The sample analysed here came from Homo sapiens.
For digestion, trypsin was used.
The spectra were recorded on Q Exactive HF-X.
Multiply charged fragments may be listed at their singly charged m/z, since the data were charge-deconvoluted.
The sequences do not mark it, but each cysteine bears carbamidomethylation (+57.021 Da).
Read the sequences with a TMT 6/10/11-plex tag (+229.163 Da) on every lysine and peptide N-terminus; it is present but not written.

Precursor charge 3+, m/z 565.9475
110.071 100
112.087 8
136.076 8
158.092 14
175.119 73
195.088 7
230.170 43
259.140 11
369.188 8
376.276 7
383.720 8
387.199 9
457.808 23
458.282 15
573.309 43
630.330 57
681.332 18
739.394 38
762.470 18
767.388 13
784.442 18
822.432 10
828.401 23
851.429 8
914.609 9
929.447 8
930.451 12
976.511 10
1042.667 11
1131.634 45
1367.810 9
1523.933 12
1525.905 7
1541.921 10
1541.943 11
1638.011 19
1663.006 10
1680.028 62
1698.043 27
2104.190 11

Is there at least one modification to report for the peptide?
The answer is no.

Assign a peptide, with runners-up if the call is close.
LDDGHTFNYQTR
Probability correct: 99%

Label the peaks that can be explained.
175.119 → y1
681.332 → y5
828.401 → y6
929.447 → y7
458.282 → b2
573.309 → b3
630.330 → b4
767.388 → b5
158.092 → y1-NH3
259.140 → y2-NH3
387.199 → y3-NH3
739.394 → a5
195.088 → internal GH
110.071 → imm. H
112.087 → imm. R-NH3
136.076 → imm. Y
230.170 → whole tag

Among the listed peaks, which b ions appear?
b2, b3, b4 and b5.

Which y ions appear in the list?
y1, y5, y6 and y7.